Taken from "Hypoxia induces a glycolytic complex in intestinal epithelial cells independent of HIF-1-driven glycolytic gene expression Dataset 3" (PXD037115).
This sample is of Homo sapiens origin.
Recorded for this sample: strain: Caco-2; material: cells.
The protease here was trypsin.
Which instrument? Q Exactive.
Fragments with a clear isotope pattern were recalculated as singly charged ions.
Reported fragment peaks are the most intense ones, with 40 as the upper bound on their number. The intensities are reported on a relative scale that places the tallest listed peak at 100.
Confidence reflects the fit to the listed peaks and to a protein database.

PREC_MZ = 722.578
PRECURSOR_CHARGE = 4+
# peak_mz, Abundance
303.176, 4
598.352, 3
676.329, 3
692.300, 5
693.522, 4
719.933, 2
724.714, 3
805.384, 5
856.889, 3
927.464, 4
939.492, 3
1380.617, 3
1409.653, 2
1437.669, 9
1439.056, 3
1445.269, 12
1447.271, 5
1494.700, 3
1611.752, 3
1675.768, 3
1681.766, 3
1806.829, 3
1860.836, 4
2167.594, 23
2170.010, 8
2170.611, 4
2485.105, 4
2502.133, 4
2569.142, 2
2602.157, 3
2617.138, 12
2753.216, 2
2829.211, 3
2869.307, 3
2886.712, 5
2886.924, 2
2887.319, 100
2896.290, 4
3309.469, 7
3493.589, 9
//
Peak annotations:
692.300 → y5
805.384 → y6
676.329 → y11^2+
2887.319 → p
Proposed peptide: SSILLDVKPWDDETDMAKLEEC(+57.02)VR and a calcium ion in place of two protons (+37.947 Da), position not fixed by the fragments
ID confidence: uncertain
Precursor neutral mass: 2886.283 Da